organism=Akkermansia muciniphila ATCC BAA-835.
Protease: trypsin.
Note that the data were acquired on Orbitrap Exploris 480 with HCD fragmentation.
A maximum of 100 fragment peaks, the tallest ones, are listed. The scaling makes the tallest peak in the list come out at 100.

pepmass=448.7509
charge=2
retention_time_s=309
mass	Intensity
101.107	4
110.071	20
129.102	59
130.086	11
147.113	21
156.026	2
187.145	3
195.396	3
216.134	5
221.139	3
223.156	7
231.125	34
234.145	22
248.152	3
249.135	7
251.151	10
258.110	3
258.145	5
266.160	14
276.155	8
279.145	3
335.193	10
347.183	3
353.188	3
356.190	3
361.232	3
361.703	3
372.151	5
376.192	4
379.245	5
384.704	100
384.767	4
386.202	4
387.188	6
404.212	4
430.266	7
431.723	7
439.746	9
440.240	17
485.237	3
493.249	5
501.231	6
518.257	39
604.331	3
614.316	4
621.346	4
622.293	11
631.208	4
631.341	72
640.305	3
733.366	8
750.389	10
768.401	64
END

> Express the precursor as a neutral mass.
895.487 Da, found by subtracting 1.00728 from the m/z and multiplying the difference by 2.

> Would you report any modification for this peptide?
No modifications to list.

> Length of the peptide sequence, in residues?
Length: 7 residues.

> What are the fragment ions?
y6++ = 384.70 | y5 = 631.34 | y6 = 768.40 | y1-H2O = 129.10 | y4 = 518.26 | y1 = 147.11 | imm. H = 110.07 | precursor-NH3++ = 440.24 | b2 = 266.16 | y1-NH3 = 130.09 | internal HI = 251.15 | b6 = 750.39 | precursor-H2O++ = 439.75 | y2 = 276.16 | b6-NH3 = 733.37 | internal HI-CO = 223.16 | b2-NH3 = 249.14 | y3-NH3 = 387.19 | y4-NH3 = 501.23 | y2-H2O = 258.15 | internal NQE = 372.15 | b3 = 379.25 | internal HINQ = 493.25 | y3-H2O = 386.20 | y3 = 404.21 | b5 = 621.35 | y5-NH3 = 614.32 | y6-NH3++ = 376.19 | a1 = 101.11 | b3-H2O = 361.23 | internal INQE = 485.24 | internal QE = 258.11 | internal INQ = 356.19 | b2-H2O = 248.15

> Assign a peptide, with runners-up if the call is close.
1. KHINQEK: 99%

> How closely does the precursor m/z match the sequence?
Error in ppm: -0.4 (calculated m/z 448.7511).

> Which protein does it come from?
Thioredoxin domain (Amuc_1841, B2UN47), residues 308 to 314.

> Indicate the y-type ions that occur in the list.
y1, y2, y3, y4, y5 and y6.

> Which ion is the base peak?
The ion observed at m/z 384.704 is y6++. It represents the last 6 residues (HINQEK), charge 2+.